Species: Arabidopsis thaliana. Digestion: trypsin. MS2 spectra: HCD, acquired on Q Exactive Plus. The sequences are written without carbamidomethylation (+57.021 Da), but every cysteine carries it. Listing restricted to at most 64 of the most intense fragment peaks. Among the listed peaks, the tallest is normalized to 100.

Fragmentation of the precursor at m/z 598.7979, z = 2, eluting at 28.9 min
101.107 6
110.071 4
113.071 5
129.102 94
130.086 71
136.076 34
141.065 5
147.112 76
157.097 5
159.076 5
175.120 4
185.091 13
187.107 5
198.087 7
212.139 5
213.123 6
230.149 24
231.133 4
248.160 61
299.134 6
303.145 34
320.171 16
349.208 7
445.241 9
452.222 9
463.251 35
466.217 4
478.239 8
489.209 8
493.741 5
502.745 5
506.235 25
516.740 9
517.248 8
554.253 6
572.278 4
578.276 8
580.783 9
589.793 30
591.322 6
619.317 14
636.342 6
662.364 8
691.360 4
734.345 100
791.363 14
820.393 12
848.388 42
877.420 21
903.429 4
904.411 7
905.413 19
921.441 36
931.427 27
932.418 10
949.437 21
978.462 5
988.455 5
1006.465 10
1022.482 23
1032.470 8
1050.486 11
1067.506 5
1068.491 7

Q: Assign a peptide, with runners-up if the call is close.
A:
- YRGEIDGGTTK [almost certain, 99%]

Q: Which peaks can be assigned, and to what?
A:
* 101.107 = imm K
* 129.102 = y1-H2O
* 130.086 = y1-NH3
* 136.076 = imm Y
* 141.065 = internal GT-H2O
* 147.112 = y1
* 159.076 = internal GT
* 230.149 = y2-H2O
* 231.133 = y2-NH3
* 248.160 = y2
* 303.145 = b2-NH3
* 320.171 = b2
* 349.208 = y3
* 445.241 = y5-H2O
* 463.251 = y5
* 466.217 = b9-H2O²⁺
* 478.239 = a4
* 489.209 = b4-NH3
* 506.235 = b4
* 516.740 = b10-H2O²⁺
* 578.276 = y6
* 589.793 = precursor-H2O²⁺
* 591.322 = a5
* 619.317 = b5
* 691.360 = y7
* 734.345 = b6
* 791.363 = b7
* 820.393 = a8
* 848.388 = b8
* 877.420 = y9
* 921.441 = a9
* 931.427 = b9-H2O
* 932.418 = b9-NH3
* 949.437 = b9
* 1022.482 = a10
* 1032.470 = b10-H2O
* 1050.486 = b10

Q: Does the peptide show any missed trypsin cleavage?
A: 1 (after R2).

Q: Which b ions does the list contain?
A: b2, b4, b5, b6, b7, b8, b9 and b10.

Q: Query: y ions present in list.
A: y1, y2, y3, y5, y6, y7 and y9.